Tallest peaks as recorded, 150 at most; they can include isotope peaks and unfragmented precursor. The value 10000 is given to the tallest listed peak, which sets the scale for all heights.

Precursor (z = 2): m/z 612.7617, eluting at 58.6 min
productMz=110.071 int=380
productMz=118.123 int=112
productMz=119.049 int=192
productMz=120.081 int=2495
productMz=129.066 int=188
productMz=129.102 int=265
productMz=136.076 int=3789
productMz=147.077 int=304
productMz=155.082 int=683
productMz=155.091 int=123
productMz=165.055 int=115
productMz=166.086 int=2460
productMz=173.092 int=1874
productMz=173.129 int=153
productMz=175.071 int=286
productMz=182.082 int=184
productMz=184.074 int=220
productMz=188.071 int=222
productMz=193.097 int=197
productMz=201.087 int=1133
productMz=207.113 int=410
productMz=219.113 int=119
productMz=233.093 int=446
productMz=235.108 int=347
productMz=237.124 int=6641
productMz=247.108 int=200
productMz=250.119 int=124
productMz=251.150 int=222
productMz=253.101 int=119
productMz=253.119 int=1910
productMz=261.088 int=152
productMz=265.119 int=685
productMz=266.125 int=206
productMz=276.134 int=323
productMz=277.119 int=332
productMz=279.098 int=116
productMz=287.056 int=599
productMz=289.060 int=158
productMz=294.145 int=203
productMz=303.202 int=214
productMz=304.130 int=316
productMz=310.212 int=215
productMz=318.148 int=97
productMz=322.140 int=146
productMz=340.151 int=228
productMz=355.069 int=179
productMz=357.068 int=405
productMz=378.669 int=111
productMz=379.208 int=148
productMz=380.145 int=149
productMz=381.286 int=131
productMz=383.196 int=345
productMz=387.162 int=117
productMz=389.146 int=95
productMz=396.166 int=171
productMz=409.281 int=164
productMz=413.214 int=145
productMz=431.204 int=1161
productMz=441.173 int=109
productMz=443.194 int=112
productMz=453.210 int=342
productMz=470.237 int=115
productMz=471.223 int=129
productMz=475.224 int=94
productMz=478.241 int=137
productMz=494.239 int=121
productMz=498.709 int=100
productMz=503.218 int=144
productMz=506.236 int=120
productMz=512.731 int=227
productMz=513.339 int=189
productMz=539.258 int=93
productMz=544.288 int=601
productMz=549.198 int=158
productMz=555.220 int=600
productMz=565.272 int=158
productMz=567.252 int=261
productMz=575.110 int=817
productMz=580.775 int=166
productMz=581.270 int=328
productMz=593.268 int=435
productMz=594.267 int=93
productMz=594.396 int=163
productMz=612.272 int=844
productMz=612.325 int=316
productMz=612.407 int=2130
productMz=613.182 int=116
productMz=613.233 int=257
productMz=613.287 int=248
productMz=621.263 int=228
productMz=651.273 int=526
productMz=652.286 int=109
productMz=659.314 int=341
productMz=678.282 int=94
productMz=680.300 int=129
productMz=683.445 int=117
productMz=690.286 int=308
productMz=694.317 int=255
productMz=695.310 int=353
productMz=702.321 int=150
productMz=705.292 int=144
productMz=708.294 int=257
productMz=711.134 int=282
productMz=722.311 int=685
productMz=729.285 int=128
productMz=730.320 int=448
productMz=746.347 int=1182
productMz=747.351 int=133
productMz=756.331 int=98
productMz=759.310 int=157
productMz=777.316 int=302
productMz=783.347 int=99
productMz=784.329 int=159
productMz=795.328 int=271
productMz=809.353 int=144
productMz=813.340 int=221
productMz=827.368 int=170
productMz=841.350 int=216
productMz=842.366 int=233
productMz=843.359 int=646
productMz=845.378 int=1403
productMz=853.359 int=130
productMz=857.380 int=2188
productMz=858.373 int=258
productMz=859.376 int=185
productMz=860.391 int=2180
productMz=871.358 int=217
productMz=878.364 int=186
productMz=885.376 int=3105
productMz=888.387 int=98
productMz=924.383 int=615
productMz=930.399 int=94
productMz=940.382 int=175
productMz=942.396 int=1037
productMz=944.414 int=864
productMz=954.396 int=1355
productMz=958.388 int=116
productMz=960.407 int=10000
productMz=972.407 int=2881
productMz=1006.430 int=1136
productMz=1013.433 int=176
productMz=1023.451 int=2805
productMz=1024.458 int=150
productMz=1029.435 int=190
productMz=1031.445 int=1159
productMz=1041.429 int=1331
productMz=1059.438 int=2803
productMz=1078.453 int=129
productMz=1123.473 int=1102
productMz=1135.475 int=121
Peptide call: TYDDRAYSSF
Estimated confidence: 99%
Formula: C54H73N13O20
Precursor error: -0.5 ppm
Share of listed intensity explained: 57%
Bond coverage: 8 of 9
Observed mass: 1223.509 Da
Assignments: 166.086 is y1, 253.119 is y2, 340.151 is y3, 503.218 is y4, 845.378 is y7, 960.407 is y8, 1123.473 is y9, 265.119 is b2, 380.145 is b3, 651.273 is b5, 722.311 is b6, 885.376 is b7, 443.194 is b7++, 972.407 is b8, 1059.438 is b9, 235.108 is y2-H2O, 322.140 is y3-H2O, 827.368 is y7-H2O, 942.396 is y8-H2O, 247.108 is b2-H2O, 954.396 is b8-H2O, 1041.429 is b9-H2O, 237.124 is a2, 694.317 is a6, 857.380 is a7, 944.414 is a8, 1031.445 is a9, 147.077 is int. SS-CO, 175.071 is int. SS, 279.098 is int. YD, 387.162 is int. DDR, 478.241 is int. RAYS, 506.236 is int. DRAY, 120.081 is F immonium, 136.076 is Y immonium

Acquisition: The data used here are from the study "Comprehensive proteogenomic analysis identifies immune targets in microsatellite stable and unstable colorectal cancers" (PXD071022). Source organism: Homo sapiens. Sample conditions: material: primary tumor tissue (sigmoid colon); clinical group: colon adenocarcinoma; extract: HLA class I peptides (W6/32 immunoprecipitation). Keep in mind that nobody digested this sample with a protease before measuring it. Instrument for these spectra: Orbitrap Ascend.